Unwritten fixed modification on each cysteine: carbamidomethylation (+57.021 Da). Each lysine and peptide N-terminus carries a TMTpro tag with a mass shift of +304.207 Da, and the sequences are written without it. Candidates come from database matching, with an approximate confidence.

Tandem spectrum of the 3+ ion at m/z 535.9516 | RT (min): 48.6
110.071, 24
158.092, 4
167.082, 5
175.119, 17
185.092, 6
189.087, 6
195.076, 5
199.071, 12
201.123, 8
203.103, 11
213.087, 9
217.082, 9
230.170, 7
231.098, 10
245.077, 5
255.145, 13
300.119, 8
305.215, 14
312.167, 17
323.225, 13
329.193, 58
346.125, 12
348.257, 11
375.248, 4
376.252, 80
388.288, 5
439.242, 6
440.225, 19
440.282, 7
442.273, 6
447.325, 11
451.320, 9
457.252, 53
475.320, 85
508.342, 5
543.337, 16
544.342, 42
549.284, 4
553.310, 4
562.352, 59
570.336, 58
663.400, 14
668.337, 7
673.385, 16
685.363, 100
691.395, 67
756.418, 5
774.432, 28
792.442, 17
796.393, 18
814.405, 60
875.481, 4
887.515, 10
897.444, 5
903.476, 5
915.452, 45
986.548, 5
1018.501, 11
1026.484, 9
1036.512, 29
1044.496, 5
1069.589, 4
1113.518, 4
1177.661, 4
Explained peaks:
mz,ion
158.09,y1-NH3
175.12,y1
189.09,internal SE-CO
199.07,internal SE-H2O
203.10,internal ET-CO
213.09,internal ET-H2O
217.08,internal SE
231.10,internal ET
245.08,internal ED
255.15,y2-NH3
305.22,tag ion
312.17,y3-NH3
329.19,y3
346.13,internal TED
348.26,a1
376.25,b1
439.24,y4-H2O
440.23,y4-NH3
447.33,a2
457.25,y4
475.32,b2
544.34,b3-H2O
553.31,y5-NH3
562.35,b3
570.34,y5
663.40,a4
668.34,y6-NH3
673.39,b4-H2O
685.36,y6
691.40,b4
774.43,b5-H2O
792.44,b5
796.39,y7-H2O
814.41,y7
897.44,y8-H2O
903.48,b6-H2O
915.45,y8
1018.50,b7-H2O
1026.48,y9-H2O
1036.51,b7
1044.50,y9
1113.52,y10-H2O
Sequence: AVSETEDLQGPR
Assignment confidence: 0.99
Alternatives: -
Modifications: only the fixed ones
Chemical formula: C61[13C]7H113N17[15N]2O25
Theoretical neutral mass: 1604.8331 Da
Precursor mass error: -0.1 ppm
Bonds covered: 10 of 11
Measured neutral mass: 1604.833 Da
Residues whose order the peaks leave open: G10-P11

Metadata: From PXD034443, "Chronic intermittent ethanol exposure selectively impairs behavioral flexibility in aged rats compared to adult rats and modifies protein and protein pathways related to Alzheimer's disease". Species sampled: Rattus norvegicus. Digest: trypsin. Acquisition instrument: Q Exactive HF.